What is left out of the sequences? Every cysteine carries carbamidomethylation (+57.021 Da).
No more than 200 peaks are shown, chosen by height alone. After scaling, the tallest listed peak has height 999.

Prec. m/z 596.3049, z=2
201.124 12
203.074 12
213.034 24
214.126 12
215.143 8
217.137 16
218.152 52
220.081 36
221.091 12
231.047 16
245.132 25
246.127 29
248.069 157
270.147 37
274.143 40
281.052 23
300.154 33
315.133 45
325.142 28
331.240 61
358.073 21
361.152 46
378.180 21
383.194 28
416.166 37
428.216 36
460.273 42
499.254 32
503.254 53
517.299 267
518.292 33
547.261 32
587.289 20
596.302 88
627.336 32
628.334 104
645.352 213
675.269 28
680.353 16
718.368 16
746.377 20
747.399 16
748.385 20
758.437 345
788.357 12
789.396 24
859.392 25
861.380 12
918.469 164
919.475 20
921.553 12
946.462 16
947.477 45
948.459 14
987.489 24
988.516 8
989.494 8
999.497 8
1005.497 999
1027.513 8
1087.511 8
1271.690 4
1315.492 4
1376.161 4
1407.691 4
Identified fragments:
201.124: y2-17
218.152: y2
248.069: internal-SC
274.143: b3
300.154: internal-GEL
331.240: y3
361.152: internal-SCI
416.166: b4-18
428.216: internal-IQGE
460.273: y4
503.254: y9^2
517.299: y5
547.261: b5
587.289: precursor-18^2
596.302: precursor^2
627.336: y6-18
628.334: y6-17
645.352: y6
758.437: y7
861.380: b8
918.469: y8
919.475: y8 13C
987.489: y9-18
1005.497: y9
Proposed sequence: SVSCIQGELAK - firm
PTMs: only the fixed ones
Elemental formula: C49H86N14O18S
Calculated monoisotopic mass: 1190.5965 Da
Share of listed intensity explained: 79%
Cleavages seen: 8 of 10
Neutral mass: 1190.595 Da
Residues whose order the peaks leave open: S1-V2, A10-K11

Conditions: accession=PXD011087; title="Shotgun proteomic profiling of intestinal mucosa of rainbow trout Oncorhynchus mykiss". The sample analysed here came from Oncorhynchus mykiss. Recorded for this sample: material: posterior intestinal mucosa; treatment: mock exposure (sterile tryptic soya broth); time: 3 days post exposure; extract: FASP tryptic digest. Digestion was done with trypsin. Note that the instrument was TripleTOF 5600.